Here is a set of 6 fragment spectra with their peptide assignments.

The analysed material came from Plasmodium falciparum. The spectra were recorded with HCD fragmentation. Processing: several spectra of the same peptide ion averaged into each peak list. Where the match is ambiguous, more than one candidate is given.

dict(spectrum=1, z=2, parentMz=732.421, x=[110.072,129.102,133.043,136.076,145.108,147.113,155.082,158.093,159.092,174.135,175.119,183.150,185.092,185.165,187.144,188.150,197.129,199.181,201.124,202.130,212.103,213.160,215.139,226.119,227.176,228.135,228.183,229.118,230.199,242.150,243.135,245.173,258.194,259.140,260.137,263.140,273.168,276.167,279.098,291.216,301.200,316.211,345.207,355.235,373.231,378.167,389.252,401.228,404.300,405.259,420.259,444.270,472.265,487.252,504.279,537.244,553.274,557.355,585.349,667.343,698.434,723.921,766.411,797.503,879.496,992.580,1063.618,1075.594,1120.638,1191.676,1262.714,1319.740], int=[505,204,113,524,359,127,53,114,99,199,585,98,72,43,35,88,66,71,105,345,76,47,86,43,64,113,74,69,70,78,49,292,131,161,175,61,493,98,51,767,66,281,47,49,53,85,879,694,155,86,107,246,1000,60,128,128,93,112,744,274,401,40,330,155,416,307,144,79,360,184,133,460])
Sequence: (itraq4)-GAAGALLVYDITR
Certainty: very high
Close rivals: -
Calculated mass: 1462.8266 Da
Peak identities:
mz,ion
136.076,imm Y
145.108,cleaved tag
158.093,y1-NH3
174.135,a1
175.119,y1
185.165,internal LV-CO
187.144,internal IT-CO
197.129,internal IT-H2O
199.181,internal LL-CO
201.124,internal DI-CO
202.130,b1
213.160,internal LV
215.139,internal IT
227.176,internal LL
229.118,internal DI
242.150,internal GAL
245.173,a2
259.140,y2-NH3
263.140,internal VY
273.168,b2
276.167,y2
279.098,internal YD
316.211,a3
355.235,internal GALL
373.231,a4
378.167,internal VYD
389.252,y3
401.228,b4
444.270,a5
472.265,b5
487.252,y4-NH3
504.279,y4
557.355,a6
585.349,b6
667.343,y5
698.434,b7
766.411,y6
797.503,b8
879.496,y7
992.580,y8
1063.618,y9
1075.594,b10
1120.638,y10
1191.676,y11
1262.714,y12

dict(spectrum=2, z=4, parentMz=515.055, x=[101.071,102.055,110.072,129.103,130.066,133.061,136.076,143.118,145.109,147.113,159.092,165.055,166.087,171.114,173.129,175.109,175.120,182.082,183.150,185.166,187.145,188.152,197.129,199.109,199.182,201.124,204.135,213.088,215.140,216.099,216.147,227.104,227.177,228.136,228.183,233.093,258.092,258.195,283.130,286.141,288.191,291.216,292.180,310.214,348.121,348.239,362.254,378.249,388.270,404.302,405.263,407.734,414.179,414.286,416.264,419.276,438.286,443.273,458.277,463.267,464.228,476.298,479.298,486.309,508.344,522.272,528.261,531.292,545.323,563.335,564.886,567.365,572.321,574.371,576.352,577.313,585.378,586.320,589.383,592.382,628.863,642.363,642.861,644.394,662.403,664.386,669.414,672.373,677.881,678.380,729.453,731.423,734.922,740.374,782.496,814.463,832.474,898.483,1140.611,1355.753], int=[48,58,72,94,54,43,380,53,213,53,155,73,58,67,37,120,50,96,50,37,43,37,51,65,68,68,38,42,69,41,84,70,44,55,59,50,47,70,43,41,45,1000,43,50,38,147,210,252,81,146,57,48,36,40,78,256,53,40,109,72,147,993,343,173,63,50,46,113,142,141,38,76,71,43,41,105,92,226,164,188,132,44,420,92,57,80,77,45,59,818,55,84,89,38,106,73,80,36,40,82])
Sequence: (itraq4)-ALESPERPFLAILGGAK(itraq4)
Certainty: very high
Close rivals: -
Calculated mass: 2056.1924 Da
Peak identities:
mz,ion
102.055,imm E
143.118,internal LG-CO
145.109,cleaved tag
171.114,internal LG
188.152,a1
199.109,internal PE-CO
199.182,internal IL-CO
216.147,b1
227.104,internal PE
227.177,internal IL
228.136,internal LGG
291.216,y1
362.254,y2
419.276,y3
458.277,b3
476.298,y4
577.313,b9-H2O++
586.320,b9++
589.383,y5
642.363,b5
642.861,b10++
678.380,b11++
734.922,b12++
1355.753,b11

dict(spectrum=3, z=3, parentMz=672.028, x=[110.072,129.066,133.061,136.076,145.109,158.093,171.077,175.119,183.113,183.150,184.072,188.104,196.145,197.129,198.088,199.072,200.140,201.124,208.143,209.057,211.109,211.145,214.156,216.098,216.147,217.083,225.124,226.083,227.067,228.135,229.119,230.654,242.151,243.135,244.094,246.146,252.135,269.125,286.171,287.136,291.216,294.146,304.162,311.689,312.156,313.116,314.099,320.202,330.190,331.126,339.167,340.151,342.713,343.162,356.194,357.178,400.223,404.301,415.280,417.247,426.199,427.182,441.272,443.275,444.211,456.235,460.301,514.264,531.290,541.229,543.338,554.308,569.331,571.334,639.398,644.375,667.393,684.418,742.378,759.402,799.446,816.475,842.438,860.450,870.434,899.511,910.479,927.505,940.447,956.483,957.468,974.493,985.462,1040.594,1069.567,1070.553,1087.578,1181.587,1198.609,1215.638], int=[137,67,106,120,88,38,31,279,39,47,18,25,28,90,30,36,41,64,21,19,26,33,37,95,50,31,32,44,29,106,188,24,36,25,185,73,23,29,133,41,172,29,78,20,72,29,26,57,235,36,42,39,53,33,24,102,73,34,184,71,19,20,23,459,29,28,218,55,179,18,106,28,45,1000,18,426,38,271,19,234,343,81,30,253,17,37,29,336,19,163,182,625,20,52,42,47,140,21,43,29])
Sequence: (itraq4)-ANLQIDQINTDLNLER
Certainty: very high
Close rivals: -
Calculated mass: 2013.0613 Da
Peak identities:
mz,ion
145.109,cleaved tag
158.093,y1-NH3
175.119,y1
188.104,internal NT-CO
198.088,internal NT-H2O
199.072,internal TD-H2O
200.140,internal NL-CO
201.124,internal ID-CO
214.156,internal LQ-CO
216.098,internal NT
216.147,b1
217.083,internal TD
225.124,internal LE-H2O
228.135,internal NL
229.119,internal ID
242.151,internal LQ
243.135,internal LE
244.094,internal DQ
287.136,y2-NH3
304.162,y2
313.116,internal NTD-H2O
330.190,b2
331.126,internal NTD
343.162,internal DLN
356.194,internal NLQ
357.178,internal QID
400.223,y3-NH3
415.280,a3
417.247,y3
443.275,b3
444.211,internal INTD
514.264,y4-NH3
531.290,y4
543.338,a4
554.308,b4-NH3
571.334,b4
644.375,y5
667.393,b5-NH3
684.418,b5
742.378,y6-NH3
759.402,y6
799.446,b6
842.438,y7-H2O
860.450,y7
899.511,a7
910.479,b7-NH3
927.505,b7
956.483,y8-H2O
957.468,y8-NH3
974.493,y8
1040.594,b8
1069.567,y9-H2O
1070.553,y9-NH3
1087.578,y9
1198.609,y10-NH3
1215.638,y10

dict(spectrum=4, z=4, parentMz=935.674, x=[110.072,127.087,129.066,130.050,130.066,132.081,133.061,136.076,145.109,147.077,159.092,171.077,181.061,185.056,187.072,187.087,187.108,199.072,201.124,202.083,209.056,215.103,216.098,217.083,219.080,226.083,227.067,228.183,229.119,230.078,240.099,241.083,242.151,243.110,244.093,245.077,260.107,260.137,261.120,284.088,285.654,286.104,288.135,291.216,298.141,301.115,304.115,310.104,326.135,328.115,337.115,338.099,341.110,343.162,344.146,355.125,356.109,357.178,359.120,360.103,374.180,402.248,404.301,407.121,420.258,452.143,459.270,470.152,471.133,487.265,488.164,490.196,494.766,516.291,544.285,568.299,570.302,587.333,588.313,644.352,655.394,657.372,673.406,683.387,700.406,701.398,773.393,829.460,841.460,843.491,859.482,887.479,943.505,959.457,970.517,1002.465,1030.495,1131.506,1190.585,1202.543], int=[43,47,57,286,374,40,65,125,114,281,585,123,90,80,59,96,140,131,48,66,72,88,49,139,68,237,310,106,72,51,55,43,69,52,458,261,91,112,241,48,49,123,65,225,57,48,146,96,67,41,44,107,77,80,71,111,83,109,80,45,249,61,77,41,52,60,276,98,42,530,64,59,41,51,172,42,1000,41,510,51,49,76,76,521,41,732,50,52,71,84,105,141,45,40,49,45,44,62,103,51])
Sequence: (itraq4)-DNLTLWTSDMQGDGEEQNK(itraq4)EALQDVEDENQ
Certainty: high
Close rivals: -
Calculated mass: 3738.6683 Da
Peak identities:
mz,ion
129.066,y1-H2O
130.050,y1-NH3
145.109,cleaved tag
147.077,y1
159.092,imm W
187.072,internal GE
187.108,internal DV-CO
201.124,internal VE-CO
215.103,internal DV
217.083,internal ED-CO
227.067,internal ED-H2O
229.119,internal VE
230.078,internal GDG
242.151,internal LQ
243.110,y2-H2O
244.093,y2-NH3
245.077,internal ED
260.107,internal MQ
260.137,b1
261.120,y2
286.104,internal TSD-H2O
288.135,internal WT
301.115,internal QGD
304.115,internal TSD
326.135,internal DVE-H2O
341.110,internal DEN-H2O
343.162,internal QDV
344.146,internal DVE
357.178,internal LQD
359.120,internal DEN
374.180,b2
402.248,internal K(itraq4)E
459.270,a3
487.265,b3
488.164,y4-NH3
490.196,internal WTSD
516.291,internal NK(itraq4)E
570.302,b4-H2O
587.333,internal NK(itraq4)EA
588.313,b4
644.352,internal EQNK(itraq4)
673.406,a5
683.387,b5-H2O
701.398,b5
859.482,a6
887.479,b6
970.517,b7-H2O
1190.585,b9

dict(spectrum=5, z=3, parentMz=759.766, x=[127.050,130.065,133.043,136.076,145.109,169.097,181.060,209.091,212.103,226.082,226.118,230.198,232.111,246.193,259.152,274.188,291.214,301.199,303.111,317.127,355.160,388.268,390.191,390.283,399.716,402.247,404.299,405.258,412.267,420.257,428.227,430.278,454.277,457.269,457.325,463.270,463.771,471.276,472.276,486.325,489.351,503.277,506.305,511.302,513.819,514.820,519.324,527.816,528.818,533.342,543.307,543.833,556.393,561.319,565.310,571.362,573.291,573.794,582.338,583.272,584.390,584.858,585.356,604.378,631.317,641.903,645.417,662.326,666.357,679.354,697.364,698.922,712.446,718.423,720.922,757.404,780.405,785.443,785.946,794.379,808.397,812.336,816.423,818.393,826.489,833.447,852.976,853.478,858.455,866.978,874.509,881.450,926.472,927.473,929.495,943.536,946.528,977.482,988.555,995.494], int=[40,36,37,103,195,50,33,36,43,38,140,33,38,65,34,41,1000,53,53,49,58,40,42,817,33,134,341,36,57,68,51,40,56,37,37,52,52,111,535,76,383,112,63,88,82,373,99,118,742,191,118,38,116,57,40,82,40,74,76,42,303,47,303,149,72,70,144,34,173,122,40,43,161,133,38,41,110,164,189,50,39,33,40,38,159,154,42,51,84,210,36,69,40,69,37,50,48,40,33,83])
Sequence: (itraq4)-DLK(itraq4)PSNLLLNTTC(cam)DLK(itraq4)
Certainty: very high
Close rivals: -
Calculated mass: 2276.2775 Da
Peak identities:
mz,ion
133.043,imm C(cam)
145.109,cleaved tag
274.188,y1-NH3
291.214,y1
404.299,y2
463.270,b6-H2O++
463.771,b6-H2O++ iso1
472.276,b6++
519.324,y3
528.818,b7++
585.356,b8++
641.903,b9++
645.417,b3
662.326,y4-NH3
679.354,y4
698.922,b10++
780.405,y5
881.450,y6
943.536,b6
977.482,y7-H2O
995.494,y7

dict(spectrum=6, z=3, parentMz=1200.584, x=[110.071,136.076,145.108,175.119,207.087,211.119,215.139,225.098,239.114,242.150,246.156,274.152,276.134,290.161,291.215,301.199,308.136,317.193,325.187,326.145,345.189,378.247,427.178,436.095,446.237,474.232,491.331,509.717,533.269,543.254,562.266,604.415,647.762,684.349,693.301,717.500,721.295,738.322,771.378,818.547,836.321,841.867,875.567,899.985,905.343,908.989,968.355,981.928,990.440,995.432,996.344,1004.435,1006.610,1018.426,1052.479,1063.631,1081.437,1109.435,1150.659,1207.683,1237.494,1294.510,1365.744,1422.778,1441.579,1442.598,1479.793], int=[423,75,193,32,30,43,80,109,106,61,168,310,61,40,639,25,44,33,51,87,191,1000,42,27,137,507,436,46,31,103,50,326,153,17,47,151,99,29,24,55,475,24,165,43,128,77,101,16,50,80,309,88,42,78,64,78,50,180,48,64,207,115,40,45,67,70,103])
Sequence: (itraq4)-EAESC(cam)DC(cam)LQGFQLTHSLGGGTGSGMGTLLISK(itraq4)
Certainty: very high
Close rivals: -
Calculated mass: 3598.7309 Da
Peak identities:
mz,ion
110.071,imm H
145.108,cleaved tag
207.087,internal HS-H2O
211.119,internal TH-CO
215.139,internal LT
225.098,internal HS
239.114,internal TH
242.150,internal LQ
246.156,a1
274.152,b1
276.134,internal FQ
291.215,y1
308.136,internal THS-H2O
317.193,a2
326.145,internal THS
345.189,b2
378.247,y2
436.095,internal C(cam)DC(cam)
446.237,a3
474.232,b3
491.331,y3
543.254,b4-H2O
604.415,y4
693.301,a5
717.500,y5
721.295,b5
818.547,y6
836.321,b6
875.567,y7
899.985,y18-H2O++
908.989,y18++
968.355,a7
995.432,b16-H2O++
996.344,b7
1004.435,b16++
1006.610,y8
1063.631,y9
1081.437,a8
1109.435,b8
1150.659,y10
1207.683,y11
1237.494,b9
1294.510,b10
1365.744,y13
1422.778,y14
1441.579,b11
1442.598,b11 iso1
1479.793,y15